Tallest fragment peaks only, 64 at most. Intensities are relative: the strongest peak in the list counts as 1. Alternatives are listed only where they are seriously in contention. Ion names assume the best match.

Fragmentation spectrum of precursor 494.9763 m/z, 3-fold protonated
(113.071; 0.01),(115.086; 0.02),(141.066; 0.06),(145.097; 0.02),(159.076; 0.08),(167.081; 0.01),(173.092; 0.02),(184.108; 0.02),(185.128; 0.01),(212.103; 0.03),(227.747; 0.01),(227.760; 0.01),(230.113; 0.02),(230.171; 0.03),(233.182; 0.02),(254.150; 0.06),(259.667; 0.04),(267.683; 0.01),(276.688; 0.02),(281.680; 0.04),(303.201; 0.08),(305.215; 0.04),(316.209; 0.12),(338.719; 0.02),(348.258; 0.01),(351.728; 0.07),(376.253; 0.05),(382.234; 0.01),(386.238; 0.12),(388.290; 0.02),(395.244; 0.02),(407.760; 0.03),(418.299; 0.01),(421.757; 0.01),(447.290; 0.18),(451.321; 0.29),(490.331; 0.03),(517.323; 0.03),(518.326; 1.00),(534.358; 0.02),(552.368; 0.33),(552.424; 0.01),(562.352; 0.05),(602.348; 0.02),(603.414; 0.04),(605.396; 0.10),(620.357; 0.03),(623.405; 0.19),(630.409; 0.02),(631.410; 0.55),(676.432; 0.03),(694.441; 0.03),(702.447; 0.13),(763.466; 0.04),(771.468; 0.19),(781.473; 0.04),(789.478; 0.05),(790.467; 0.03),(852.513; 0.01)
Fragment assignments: int(AS-H2O) 141.066 | int(AT-CO) 145.097 | int(AS) 159.076 | int(AT) 173.092 | int(AL) 185.128 | int(ASA-H2O) 212.103 | int(ASA) 230.113 | y2-H2O^2 267.683 | y2^2 276.688 | y3-H2O^2 303.201 | tag ion 305.215 | y4-H2O^2 338.719 | a1 348.258 | b1 376.253 | y5-H2O^2 382.234 | b2 447.290 | y1 451.321 | a3 490.331 | b3 518.326 | y2-H2O 534.358 | y2 552.368 | a4 603.414 | y3-H2O 605.396 | y3 623.405 | b4 631.410 | y4-H2O 676.432 | y4 694.441 | b5 702.447 | y5-H2O 763.466 | b6-H2O 771.468 | y5 781.473 | b6 789.478 | y6 852.513
Interpretation: [TMTpro]-AAALASAATK[TMTpro] (firm)
Mods: a TMTpro tag on the N-terminus and a TMTpro tag on K10; Elemental formula: C53[13C]14H117N13[15N]4O19; Precursor error: +0.5 ppm; Species: Homo sapiens; Order not fixed by the main ion series: none

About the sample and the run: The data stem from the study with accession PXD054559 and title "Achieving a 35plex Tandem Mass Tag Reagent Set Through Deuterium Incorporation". The material is from Homo sapiens. Digestion: trypsin. The data were collected using HCD fragmentation.